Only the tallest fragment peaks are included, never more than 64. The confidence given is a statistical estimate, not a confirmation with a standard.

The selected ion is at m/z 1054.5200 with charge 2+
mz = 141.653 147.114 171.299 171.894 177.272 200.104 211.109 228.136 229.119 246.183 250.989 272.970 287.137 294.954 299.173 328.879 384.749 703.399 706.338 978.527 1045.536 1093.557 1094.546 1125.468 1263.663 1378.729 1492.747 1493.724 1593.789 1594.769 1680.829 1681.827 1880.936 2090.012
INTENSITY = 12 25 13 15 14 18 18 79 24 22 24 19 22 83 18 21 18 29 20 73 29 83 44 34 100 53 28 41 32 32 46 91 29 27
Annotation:
y1 +K	147.114
y2 +V	246.183
y6	703.399
y8 +FQ	978.527
y9 +D	1093.557
y11 +GL	1263.663
y13 +N[Deamidated]D	1493.724
y14 +T	1594.769
b2 +VQ	228.136
b3 +A	299.173
b2-17	211.109
int. QA	200.104
int. LD	229.119
int. AQS	287.137
What it could be:
1. VQAQSTN[Deamidated]DGLDFQESQLVK (0.55)
2. VQAQSTNDGLDFQESQLVK via the M+1 peak (0.25)
3. VQAQ[Deamidated]STNDGLDFQESQLVK (0.15)
Protein: Sialidase-2 (NEU2, Q9Y3R4); Protein positions: 244-262; Measured neutral mass: 2107.025 Da

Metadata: The origin of the sample is Homo sapiens. Digestion enzyme: trypsin. The spectra were recorded with HCD fragmentation.